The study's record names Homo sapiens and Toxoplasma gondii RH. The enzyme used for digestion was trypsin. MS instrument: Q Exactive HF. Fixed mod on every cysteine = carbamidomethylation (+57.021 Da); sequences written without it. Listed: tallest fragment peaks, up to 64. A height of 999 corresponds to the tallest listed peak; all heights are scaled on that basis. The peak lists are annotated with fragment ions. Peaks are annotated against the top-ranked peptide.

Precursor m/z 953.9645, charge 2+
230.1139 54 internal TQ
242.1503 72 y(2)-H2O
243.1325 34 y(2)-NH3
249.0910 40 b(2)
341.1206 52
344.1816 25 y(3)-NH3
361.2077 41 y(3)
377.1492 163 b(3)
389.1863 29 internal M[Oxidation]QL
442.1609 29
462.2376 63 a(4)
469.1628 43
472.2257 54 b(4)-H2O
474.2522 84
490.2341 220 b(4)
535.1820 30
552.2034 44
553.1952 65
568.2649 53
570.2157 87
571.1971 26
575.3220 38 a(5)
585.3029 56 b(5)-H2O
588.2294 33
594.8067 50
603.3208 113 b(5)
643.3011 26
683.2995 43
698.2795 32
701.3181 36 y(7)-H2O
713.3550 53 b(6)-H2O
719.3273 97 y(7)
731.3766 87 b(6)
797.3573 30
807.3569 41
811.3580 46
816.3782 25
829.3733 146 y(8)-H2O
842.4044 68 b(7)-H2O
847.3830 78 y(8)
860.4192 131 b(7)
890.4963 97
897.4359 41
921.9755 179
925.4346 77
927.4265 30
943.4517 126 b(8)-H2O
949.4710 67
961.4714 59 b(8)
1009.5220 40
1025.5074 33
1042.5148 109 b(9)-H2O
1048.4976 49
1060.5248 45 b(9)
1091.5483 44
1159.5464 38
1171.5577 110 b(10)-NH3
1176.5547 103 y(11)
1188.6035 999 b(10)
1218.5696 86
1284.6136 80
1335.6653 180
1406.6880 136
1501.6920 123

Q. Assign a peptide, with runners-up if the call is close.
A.
- TM[Oxidation]QLLQETVQGN[Deamidated]GETQL (0.95)

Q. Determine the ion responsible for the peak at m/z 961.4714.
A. It is b(8) at m/z 961.4714: the first 8 residues (TMQLLQET), charge 1+.